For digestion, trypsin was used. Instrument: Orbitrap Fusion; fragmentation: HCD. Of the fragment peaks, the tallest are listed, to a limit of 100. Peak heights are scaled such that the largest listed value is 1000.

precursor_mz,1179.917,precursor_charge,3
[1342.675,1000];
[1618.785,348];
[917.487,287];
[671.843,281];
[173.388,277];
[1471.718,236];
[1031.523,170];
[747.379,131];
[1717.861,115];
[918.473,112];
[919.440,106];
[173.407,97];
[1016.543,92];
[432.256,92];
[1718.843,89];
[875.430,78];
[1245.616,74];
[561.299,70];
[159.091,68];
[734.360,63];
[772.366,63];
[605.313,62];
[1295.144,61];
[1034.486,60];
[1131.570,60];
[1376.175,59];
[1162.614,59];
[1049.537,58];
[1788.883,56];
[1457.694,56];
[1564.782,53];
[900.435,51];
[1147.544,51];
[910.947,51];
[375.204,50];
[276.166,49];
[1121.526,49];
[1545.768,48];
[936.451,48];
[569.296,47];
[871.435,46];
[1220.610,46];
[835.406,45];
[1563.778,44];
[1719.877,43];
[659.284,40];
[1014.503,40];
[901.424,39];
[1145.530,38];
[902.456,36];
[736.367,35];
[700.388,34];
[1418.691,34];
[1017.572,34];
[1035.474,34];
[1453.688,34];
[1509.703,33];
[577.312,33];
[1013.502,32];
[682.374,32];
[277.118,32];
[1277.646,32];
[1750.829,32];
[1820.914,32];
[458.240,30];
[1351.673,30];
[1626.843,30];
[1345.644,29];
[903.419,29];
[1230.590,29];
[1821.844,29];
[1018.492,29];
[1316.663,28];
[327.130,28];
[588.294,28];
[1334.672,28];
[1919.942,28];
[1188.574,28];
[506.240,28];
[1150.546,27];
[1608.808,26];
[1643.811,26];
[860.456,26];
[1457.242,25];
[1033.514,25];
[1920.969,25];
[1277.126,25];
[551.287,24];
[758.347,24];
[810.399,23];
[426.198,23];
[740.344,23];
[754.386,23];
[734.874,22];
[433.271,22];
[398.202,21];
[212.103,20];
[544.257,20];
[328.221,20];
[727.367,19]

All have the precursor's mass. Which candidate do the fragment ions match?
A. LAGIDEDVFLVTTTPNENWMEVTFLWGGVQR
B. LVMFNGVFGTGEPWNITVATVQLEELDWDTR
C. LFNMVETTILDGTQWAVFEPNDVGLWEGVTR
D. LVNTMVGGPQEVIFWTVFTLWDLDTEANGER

The answer is C.

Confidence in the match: confident, 99%
Ions assigned: y2 276.166 | y4 432.256 | y5 561.299 | y6 747.379 | y7 860.456 | y8 917.487 | y9 1016.543 | y10 1131.570 | y11 1245.616 | y12 1342.675 | y12 2+ 671.843 | y13 1471.718 | y13 2+ 736.367 | y14 1618.785 | y15 1717.861 | y16 1788.883 | y21 2+ 1188.574 | b3 375.204 | b4 506.240 | b5 605.313 | b6 734.360 | b7 835.406 | b8 936.451 | b9 1049.537 | b10 1162.614 | b11 1277.646 | b12 1334.672 | b14 1563.778 | b16 1820.914 | b17 1919.942 | y13-H2O 1453.688 | y13-H2O 2+ 727.367 | b5-NH3 588.294 | b8-NH3 919.440 | b9-H2O 1031.523 | b12-H2O 1316.663 | b13-NH3 1418.691 | b14-H2O 1545.768 | int. PN 212.103 | int. FE 277.118 | int. PND 327.130 | int. TIL 328.221 | int. PNDV 426.198 | Imm-W 159.091 | b14 13C 1564.782